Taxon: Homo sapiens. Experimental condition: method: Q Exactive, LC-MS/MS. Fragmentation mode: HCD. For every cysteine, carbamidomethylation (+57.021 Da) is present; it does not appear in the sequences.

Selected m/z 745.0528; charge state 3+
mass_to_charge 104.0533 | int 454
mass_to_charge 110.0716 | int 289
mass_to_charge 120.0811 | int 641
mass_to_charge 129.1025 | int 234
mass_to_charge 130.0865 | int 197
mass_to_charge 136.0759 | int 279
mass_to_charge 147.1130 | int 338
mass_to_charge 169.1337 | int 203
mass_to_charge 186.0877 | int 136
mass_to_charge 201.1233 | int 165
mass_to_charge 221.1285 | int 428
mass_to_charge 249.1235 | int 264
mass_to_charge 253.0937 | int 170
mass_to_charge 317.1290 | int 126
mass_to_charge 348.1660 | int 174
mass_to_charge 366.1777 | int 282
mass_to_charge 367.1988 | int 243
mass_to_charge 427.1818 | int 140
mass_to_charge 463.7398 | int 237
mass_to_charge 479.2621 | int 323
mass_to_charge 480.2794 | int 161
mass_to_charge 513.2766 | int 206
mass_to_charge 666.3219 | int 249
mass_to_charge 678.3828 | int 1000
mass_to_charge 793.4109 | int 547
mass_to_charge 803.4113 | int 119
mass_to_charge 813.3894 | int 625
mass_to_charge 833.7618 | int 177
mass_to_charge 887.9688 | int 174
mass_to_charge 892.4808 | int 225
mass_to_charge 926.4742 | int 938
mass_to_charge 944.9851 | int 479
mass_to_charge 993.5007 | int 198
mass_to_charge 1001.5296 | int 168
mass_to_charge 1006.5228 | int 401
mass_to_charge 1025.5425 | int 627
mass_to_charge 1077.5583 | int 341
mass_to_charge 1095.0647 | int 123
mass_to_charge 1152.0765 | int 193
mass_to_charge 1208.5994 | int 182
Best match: SAEHAGLFLVMANVDPTIGYK (0.99)
Mods: none
Precursor mass error: +5.2 ppm
Intensity explained: 70%
From protein: Short/branched chain specific acyl-CoA dehydrogenase, mitochondrial (ACADSB, P45954)
Protein positions: 210-230
Taxon: Homo sapiens
Observed mass: 2232.137 Da
Order not fixed by the main ion series: S1-L7, P16-T17, G19-Y20
Matched peaks:
* 678.3828 = y6
* 926.4742 = b9
* 120.0811 = imm(F)
* 1025.5425 = b10
* 813.3894 = b8
* 793.4109 = y7
* 104.0533 = imm(M)
* 1006.5228 = y9
* 1077.5583 = y10
* 147.1130 = y1
* 110.0716 = imm(H)
* 136.0759 = imm(Y)
* 666.3219 = b7
* 367.1988 = y3
* 463.7398 = b9 2+
* 129.1025 = y1-H2O
* 892.4808 = y8
* 513.2766 = b10 2+
* 130.0865 = y1-NH3
* 1208.5994 = y11
* 480.2794 = y4
* 186.0877 = int(AN)
* 317.1290 = int(MAN)